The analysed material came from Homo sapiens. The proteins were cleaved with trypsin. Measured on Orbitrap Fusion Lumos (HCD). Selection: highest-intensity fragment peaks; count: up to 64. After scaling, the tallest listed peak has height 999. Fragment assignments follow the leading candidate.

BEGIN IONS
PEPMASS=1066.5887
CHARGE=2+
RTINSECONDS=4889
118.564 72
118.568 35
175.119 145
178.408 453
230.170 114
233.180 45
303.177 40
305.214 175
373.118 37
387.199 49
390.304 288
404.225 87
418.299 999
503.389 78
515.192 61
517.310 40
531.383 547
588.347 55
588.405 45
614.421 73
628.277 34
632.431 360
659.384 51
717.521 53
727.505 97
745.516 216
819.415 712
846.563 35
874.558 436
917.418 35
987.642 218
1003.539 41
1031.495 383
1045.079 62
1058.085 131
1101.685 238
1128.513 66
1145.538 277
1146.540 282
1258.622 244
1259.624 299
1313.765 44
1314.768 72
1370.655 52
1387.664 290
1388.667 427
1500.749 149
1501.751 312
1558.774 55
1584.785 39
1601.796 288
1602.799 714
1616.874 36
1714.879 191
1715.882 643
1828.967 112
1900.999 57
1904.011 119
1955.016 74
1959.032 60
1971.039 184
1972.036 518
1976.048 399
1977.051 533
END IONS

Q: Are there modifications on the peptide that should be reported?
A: Yes - a TMTpro tag on the N-terminus and carbamidomethylation on C10.

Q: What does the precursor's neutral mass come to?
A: From (m/z − 1.00728) × 2 we get 2131.163 Da.

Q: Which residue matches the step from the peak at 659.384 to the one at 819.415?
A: A residue mass of 160.031, that of cysteine (C) with carbamidomethylation, matches the observed gap of 160.031.

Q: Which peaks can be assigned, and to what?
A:
m/z 175.119: y1 +R
m/z 303.177: y2 +Q
m/z 404.225: y3 +T
m/z 517.310: y4 +I
m/z 588.347: y5 +A
m/z 659.384: y6 +A
m/z 819.415: y7 +C(cam)
m/z 1031.495: y9 +PD
m/z 1145.538: y10 +N
m/z 1258.622: y11 +I
m/z 1387.664: y12 +E
m/z 1500.749: y13 +I
m/z 1601.796: y14 +T
m/z 1714.879: y15 +I
m/z 418.299: b1 +(tmtpro)-L
m/z 531.383: b2 +I
m/z 632.431: b3 +T
m/z 745.516: b4 +I
m/z 874.558: b5 +E
m/z 987.642: b6 +I
m/z 1101.685: b7 +N
m/z 1313.765: b9 +PD
m/z 387.199: y3-NH3
m/z 917.418: y8-NH3
m/z 1128.513: y10-NH3
m/z 614.421: b3-H2O
m/z 727.505: b4-H2O
m/z 390.304: a1
m/z 503.389: a2
m/z 717.521: a4
m/z 846.563: a5
m/z 1058.085: precursor-NH3++
m/z 373.118: int. PDC(cam)
m/z 515.192: int. PDC(cam)AA
m/z 628.277: int. PDC(cam)AAI
m/z 305.214: tag ion
m/z 1146.540: y10 13C
m/z 1259.624: y11 13C
m/z 1388.667: y12 13C

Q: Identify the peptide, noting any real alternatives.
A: (tmtpro)-LITIEINPDC(cam)AAITQR 0.99

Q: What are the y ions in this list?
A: y1, y2, y3, y4, y5, y6, y7, y9, y10, y11, y12, y13, y14 and y15.